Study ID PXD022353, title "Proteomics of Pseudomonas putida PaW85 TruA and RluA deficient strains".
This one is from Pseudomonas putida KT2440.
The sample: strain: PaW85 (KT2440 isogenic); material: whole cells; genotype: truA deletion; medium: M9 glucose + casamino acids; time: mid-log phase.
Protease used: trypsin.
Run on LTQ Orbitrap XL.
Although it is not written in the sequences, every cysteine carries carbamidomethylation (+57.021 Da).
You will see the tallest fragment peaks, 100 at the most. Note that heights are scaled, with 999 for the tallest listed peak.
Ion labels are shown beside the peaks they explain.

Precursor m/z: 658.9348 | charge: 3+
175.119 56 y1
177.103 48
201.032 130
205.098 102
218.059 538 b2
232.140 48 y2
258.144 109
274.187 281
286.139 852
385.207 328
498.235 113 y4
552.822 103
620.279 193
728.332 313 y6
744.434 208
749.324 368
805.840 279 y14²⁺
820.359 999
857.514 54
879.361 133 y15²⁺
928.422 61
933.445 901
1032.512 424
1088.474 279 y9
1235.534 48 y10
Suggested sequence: GCFGGCTFCSITEHEGR
How sure: near certain
Other possibilities: none close
Modifications: only the fixed ones; Explained intensity: 26%; Bonds covered: 8 of 16; From protein: UPF0313 protein PP_4872 (PP_4872, Q88DF3); Organism: Pseudomonas putida; Order not shown by the fragments: G1-C2, G4-T7, C9-I11, T12-E13, H14-E15